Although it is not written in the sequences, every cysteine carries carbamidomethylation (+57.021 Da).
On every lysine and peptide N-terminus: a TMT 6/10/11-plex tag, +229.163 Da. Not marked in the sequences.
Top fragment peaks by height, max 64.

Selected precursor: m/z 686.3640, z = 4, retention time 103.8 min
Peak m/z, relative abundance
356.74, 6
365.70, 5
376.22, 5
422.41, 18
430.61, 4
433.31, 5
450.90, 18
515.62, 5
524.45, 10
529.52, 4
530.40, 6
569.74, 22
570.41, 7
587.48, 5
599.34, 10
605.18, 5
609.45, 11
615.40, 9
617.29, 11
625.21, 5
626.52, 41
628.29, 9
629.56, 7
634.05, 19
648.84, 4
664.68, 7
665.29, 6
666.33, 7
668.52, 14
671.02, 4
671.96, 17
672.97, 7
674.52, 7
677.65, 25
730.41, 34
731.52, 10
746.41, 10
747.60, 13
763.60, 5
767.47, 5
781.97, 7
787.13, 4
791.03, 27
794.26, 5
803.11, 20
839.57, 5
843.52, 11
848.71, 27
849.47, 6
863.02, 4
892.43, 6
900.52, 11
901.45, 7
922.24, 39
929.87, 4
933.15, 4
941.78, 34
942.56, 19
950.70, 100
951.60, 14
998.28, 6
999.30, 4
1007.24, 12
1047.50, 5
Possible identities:
1. NVSSILGFDSNQLPANAPIEDRR - high, 99%
Calculated monoisotopic mass: 2741.4299 Da; Matched intensity: 62%; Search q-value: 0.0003; From protein: [Pyruvate dehydrogenase [acetyl-transferring]]-phosphatase 1, mitochondrial (PDP1, Q9P0J1); Residues: 105-127; Protein's organism: Homo sapiens; Order not fixed by the main ion series: N1-S3, N11-Q12, P14-R23
Assigned peaks:
422.41: b6^2+
450.90: b7^2+
524.45: b8^2+
530.40: b3
569.74: y10^2+
599.34: b4-H2O
617.29: b4
626.52: y11^2+
634.05: y17^3+
671.96: y18^3+
730.41: b5
731.52: b5 13C
746.41: b12^2+
747.60: y13^2+
791.03: y14^2+
803.11: b13^2+
843.52: b6
848.71: y15^2+
900.52: b7
901.45: b7 13C
922.24: y16^2+
950.70: y17^2+
1007.24: y18^2+
1047.50: b8

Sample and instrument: Sample species: Homo sapiens. Sample details: fraction: 17. The protease used was trypsin. Instrument: Orbitrap Fusion Lumos; fragmentation: CID. Fragment m/z values are accurate only to about 0.5.